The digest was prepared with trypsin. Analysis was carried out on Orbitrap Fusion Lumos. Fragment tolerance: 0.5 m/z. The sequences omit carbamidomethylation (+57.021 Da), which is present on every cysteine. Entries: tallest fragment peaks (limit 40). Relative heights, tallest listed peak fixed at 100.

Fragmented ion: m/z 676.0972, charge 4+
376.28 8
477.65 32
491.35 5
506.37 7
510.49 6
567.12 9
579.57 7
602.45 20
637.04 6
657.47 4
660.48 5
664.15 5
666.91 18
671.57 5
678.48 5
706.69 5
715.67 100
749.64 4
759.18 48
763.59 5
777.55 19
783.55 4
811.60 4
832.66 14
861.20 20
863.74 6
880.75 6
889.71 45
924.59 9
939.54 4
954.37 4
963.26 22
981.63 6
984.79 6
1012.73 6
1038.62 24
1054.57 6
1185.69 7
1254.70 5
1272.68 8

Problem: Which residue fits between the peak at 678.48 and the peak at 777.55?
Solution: The separation is 99.07, consistent with valine (V) at residue mass 99.07.

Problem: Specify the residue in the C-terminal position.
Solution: That is arginine (R).

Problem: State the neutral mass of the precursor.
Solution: Using (m/z − 1.00728) × 4, the mass is 2700.360 Da.

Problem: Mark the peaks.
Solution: 376.28 (y4) | 477.65 (y14³⁺) | 510.49 (y10²⁺) | 567.12 (y11²⁺) | 602.45 (y12²⁺) | 637.04 (b13²⁺) | 660.48 (b7-H2O) | 666.91 (y13²⁺) | 678.48 (b7) | 715.67 (y14²⁺) | 759.18 (y15²⁺) | 777.55 (b8) | 832.66 (y16²⁺) | 861.20 (y17²⁺) | 889.71 (y18²⁺) | 924.59 (b9) | 963.26 (y19²⁺) | 981.63 (b10) | 1012.73 (y20²⁺) | 1038.62 (b11) | 1254.70 (b13-H2O) | 1272.68 (b13)

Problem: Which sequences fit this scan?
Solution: IGAIHSVVFGGFSPEALSGRIDDGGSR
Est. probability: 99%
Next best: none in contention

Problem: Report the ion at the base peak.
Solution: m/z 715.67 is identified as y14²⁺, representing the last 14 residues (PEALSGRIDDGGSR), charge 2+.

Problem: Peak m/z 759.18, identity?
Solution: m/z 759.18 = y15²⁺; the last 15 residues (SPEALSGRIDDGGSR), charge 2+.

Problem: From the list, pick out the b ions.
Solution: b7, b8, b9, b10, b11 and b13.